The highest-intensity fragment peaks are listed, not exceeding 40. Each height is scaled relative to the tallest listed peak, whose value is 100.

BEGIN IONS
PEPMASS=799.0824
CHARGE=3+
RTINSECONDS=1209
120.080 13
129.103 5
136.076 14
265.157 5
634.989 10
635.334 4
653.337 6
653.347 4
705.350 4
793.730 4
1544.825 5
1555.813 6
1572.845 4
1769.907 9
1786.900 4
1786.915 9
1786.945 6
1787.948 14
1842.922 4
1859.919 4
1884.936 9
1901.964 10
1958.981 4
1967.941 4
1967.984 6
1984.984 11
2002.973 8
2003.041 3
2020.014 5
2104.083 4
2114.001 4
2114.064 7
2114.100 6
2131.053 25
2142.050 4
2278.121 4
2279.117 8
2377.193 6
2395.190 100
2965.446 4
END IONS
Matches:
- RPGRGEPRFISVGYVDDTQFV (confidence 90%)
Elemental formula: C107H163N31O32
Mass error: +7.2 ppm
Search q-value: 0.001
Observed mass: 2394.225 Da
Order not shown by the fragments: R1-P2, G3-E6, P7-Y14, V15-D16
What each peak is: 265.157 -> y2 | 2142.050 -> y19 | 653.347 -> b6 | 1572.845 -> b14 | 1786.945 -> b16 | 1901.964 -> b17 | 2003.041 -> b18 | 2131.053 -> b19 | 2278.121 -> b20 | 635.334 -> b6-H2O | 1555.813 -> b14-NH3 | 1769.907 -> b16-NH3 | 1884.936 -> b17-NH3 | 1984.984 -> b18-H2O | 2114.064 -> b19-NH3 | 120.080 -> F immonium | 136.076 -> Y immonium | 2279.117 -> b20 iso1

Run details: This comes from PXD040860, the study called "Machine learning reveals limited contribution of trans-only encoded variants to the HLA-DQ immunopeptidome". organism=Homo sapiens. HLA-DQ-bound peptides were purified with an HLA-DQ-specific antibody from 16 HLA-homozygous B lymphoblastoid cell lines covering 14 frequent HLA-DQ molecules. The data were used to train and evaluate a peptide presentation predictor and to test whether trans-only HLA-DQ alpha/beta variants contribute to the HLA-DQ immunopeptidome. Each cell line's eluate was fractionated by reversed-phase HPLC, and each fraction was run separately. Conditions of this sample: run type: fraction series; strain: IHW09061; material: HLA-homozygous B lymphoblastoid cells; medium: RPMI with 15% fetal bovine serum and sodium pyruvate; extract: HLA-DQ-bound peptides (SPVL3 antibody affinity eluate); fraction: RP-HPLC fraction 23. Protease treatment was omitted before the peptides were measured. Instrument for these spectra: TripleTOF 5600.